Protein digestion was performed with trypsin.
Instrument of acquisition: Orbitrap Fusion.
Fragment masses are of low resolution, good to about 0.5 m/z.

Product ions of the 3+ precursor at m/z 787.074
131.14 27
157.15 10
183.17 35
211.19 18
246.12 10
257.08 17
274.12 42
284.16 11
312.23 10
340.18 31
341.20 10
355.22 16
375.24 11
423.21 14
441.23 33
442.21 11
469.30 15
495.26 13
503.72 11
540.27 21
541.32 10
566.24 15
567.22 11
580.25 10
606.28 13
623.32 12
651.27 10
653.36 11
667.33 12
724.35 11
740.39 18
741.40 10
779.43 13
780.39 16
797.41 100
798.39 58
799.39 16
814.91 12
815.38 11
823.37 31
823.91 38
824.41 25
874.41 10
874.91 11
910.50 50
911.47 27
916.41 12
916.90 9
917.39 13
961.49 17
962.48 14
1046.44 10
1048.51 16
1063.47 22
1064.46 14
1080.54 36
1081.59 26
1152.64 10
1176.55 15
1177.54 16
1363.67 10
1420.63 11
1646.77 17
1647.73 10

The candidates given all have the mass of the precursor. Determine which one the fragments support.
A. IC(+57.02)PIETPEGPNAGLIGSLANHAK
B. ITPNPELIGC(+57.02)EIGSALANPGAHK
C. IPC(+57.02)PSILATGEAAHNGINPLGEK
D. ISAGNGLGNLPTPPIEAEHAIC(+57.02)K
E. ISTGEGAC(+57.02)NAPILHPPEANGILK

The answer is IC(+57.02)PIETPEGPNAGLIGSLANHAK, option A.

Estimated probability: 99%
Fragment annotation: 246.12 = a2, 274.12 = b2, 355.22 = y3, 469.30 = y4, 540.27 = y5, 541.32 = y5 isotope, 653.36 = y6, 740.39 = y7, 741.40 = y7 isotope, 779.43 = y8-18, 780.39 = y8-17, 797.41 = y8, 798.39 = y8 isotope, 823.91 = y17^2+, 874.41 = y18^2+, 910.50 = y9, 911.47 = y9 isotope, 1080.54 = y11, 1081.59 = y11 isotope